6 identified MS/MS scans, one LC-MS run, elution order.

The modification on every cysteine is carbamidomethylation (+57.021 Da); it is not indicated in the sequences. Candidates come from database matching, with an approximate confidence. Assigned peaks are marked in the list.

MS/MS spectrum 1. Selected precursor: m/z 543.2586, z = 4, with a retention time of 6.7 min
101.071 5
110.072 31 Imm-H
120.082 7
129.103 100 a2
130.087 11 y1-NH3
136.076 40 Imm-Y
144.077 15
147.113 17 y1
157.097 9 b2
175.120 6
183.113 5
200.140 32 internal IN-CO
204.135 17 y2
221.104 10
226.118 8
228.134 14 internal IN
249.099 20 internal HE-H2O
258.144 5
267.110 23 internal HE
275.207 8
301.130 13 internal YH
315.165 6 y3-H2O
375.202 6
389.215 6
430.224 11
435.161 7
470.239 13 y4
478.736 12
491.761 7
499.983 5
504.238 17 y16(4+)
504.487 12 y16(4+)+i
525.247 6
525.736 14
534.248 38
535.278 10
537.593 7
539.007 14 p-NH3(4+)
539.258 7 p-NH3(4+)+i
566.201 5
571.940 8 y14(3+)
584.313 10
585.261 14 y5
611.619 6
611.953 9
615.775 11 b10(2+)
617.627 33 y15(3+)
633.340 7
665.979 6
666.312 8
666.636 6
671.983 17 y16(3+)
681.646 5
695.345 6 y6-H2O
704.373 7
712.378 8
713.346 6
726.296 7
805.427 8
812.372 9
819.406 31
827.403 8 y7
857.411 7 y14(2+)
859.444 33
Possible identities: {"GVYHEEREETINKDHEGK": 0.99}

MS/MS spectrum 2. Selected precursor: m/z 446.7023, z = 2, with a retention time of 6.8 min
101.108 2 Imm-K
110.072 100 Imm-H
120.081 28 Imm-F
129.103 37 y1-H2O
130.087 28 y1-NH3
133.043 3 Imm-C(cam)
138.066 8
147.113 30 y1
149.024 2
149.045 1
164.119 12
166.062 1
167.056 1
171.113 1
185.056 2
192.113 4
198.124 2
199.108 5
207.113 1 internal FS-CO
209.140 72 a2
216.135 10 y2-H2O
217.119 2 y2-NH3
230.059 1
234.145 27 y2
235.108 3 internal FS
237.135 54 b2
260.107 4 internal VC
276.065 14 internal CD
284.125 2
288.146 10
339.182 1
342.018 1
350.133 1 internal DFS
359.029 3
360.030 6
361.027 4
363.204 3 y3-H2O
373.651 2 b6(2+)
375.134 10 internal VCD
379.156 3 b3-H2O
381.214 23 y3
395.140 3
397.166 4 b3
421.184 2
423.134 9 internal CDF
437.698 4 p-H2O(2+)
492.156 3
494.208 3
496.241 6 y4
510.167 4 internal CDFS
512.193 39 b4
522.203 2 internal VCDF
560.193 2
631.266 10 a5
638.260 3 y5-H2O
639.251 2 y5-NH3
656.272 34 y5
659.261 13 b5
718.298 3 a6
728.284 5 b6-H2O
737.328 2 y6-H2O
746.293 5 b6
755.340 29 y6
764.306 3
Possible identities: {"HVCDFSK": 0.99}

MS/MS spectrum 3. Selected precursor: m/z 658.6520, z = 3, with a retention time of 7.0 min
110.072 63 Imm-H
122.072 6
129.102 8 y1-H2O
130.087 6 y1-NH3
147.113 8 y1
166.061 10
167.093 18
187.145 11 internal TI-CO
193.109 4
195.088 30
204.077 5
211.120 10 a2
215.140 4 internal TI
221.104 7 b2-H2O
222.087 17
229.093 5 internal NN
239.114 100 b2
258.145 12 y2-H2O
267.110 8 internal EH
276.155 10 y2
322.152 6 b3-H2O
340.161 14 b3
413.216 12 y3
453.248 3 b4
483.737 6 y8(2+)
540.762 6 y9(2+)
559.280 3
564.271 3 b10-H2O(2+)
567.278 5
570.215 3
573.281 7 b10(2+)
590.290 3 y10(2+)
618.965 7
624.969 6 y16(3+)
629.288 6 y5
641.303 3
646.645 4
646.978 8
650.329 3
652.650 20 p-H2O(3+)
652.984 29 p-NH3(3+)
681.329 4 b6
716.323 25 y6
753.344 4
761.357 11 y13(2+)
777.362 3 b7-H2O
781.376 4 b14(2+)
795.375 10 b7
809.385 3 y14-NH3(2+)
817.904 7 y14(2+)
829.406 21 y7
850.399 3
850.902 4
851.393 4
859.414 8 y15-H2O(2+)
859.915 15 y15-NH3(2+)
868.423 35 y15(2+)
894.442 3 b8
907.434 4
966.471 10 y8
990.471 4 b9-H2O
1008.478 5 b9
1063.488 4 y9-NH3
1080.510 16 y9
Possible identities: {"THTINNNVNHLSSEHEK": 0.99}

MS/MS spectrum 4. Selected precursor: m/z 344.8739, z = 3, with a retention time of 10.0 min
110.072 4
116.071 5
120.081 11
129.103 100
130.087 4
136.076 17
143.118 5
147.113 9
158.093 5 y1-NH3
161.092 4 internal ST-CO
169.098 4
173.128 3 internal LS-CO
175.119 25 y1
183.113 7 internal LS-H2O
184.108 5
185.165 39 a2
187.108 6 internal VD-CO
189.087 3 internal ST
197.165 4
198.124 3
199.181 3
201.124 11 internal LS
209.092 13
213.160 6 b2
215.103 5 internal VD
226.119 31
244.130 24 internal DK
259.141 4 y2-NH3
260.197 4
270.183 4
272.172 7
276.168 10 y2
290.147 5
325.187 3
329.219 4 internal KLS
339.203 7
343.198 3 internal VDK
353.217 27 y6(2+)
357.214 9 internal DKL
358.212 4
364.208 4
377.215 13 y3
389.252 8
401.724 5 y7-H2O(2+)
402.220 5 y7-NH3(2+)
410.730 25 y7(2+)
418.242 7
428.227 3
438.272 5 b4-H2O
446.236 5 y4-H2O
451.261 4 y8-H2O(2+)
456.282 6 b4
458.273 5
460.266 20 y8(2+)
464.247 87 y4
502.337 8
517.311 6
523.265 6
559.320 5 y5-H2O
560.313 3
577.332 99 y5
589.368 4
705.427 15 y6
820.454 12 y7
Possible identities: {"LVDKLSTTR": 0.99}

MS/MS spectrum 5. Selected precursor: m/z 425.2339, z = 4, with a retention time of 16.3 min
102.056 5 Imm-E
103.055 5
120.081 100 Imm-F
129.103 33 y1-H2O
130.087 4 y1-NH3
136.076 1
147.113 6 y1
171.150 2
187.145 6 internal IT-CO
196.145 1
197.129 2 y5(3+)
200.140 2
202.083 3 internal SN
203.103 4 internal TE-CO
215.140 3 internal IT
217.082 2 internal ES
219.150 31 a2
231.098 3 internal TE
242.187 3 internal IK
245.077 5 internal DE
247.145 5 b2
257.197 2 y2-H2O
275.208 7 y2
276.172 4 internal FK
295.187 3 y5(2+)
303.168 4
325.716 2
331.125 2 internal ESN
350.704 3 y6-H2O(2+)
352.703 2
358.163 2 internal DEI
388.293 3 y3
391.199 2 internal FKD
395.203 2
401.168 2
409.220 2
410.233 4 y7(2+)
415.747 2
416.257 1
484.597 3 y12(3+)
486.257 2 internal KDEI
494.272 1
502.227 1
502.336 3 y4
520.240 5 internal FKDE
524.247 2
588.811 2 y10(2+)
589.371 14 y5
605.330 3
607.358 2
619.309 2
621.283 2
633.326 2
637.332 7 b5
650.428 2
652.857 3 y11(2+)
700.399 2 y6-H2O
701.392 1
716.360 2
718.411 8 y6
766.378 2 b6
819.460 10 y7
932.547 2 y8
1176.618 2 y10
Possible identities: {"FVFKDEITESNIKK": 0.99}

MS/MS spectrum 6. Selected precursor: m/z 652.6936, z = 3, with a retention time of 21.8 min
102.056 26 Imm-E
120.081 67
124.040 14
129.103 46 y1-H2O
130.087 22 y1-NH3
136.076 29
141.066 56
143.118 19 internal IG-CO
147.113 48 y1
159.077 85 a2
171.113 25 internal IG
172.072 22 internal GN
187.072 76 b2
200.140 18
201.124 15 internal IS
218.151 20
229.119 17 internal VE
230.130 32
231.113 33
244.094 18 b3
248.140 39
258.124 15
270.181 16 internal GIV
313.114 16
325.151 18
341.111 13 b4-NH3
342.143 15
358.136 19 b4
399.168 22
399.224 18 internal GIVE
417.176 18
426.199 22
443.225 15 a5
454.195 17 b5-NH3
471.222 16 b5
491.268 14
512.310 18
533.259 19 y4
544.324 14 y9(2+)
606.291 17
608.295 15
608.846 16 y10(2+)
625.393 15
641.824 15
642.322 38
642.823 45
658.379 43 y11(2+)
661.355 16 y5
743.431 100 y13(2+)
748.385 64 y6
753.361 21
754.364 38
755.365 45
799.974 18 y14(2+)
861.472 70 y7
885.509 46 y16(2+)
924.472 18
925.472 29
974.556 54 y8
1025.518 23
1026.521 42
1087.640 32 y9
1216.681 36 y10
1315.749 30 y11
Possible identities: {"GEGNIGIVELLISKQEEK": 0.99}

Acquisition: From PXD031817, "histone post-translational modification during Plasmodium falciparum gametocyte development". Organism of origin: Plasmodium falciparum 3D7. The study characterizes histone post-translational modifications in Plasmodium falciparum gametocytes across development. Histones were extracted from early (day 4, stage II), middle (day 8, stage III-IV) and late (day 12, stage V) gametocytes and analysed by mass spectrometry. Proteins were digested with trypsin. Instrument used: Q Exactive Plus.